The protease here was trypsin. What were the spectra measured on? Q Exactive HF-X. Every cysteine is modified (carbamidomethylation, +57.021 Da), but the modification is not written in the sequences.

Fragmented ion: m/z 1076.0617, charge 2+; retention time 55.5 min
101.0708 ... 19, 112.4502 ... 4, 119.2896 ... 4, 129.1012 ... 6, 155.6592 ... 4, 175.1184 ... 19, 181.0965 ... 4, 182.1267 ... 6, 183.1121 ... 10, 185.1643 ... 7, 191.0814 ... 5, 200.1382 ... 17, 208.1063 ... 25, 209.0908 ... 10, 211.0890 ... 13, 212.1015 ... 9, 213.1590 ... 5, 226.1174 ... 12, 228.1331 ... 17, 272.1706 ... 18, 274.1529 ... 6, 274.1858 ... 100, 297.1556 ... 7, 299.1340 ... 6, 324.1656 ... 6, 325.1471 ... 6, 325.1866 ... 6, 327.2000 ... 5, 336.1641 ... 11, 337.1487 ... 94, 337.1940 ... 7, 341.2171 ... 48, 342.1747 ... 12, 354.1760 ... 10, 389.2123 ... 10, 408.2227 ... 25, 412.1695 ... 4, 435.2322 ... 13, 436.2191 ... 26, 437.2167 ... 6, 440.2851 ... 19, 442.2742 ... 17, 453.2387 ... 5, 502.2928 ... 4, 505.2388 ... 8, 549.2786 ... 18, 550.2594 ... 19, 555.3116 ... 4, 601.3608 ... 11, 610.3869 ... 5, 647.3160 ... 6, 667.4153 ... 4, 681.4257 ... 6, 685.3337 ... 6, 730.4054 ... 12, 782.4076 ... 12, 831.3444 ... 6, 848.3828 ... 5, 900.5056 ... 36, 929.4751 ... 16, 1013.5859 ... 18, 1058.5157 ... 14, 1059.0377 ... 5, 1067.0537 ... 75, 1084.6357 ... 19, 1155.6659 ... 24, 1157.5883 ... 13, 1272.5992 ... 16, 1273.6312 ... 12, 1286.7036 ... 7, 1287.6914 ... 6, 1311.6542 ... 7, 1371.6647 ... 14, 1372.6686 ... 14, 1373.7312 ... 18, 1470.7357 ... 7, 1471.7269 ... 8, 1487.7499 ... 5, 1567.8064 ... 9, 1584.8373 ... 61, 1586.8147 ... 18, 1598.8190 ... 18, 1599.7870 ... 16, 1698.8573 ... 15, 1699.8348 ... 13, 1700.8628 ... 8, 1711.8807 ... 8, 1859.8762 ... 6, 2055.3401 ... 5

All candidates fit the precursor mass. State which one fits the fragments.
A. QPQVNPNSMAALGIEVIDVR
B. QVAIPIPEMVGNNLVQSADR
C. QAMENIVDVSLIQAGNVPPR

Candidate A.

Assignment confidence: 99%
Peak identities:
- 101.07: a1
- 175.12: y1
- 185.16: VI-CO internal
- 200.14: QV-CO internal
- 208.11: b2-H2O
- 209.09: b2-NH3
- 212.10: NP internal
- 213.16: VI internal
- 226.12: b2
- 228.13: QV internal
- 274.19: y2
- 299.13: PNS internal
- 325.19: PQV internal
- 336.16: b3-H2O
- 337.15: b3-NH3
- 342.17: QVN internal
- 354.18: b3
- 389.21: y3
- 435.23: b4-H2O
- 436.22: b4-NH3
- 453.24: b4
- 502.29: y4
- 549.28: b5-H2O
- 550.26: b5-NH3
- 601.36: y5
- 647.32: b6-NH3
- 730.41: y6
- 848.38: b8-NH3
- 900.51: y8
- 1013.59: y9
- 1067.05: precursor-H2O²⁺
- 1084.64: y10
- 1155.67: y11
- 1286.70: y12
- 1373.73: y13
- 1470.74: y14-NH3
- 1471.73: y14-NH3 13C
- 1487.75: y14
- 1567.81: y15-NH3
- 1584.84: y15
- 1698.86: y16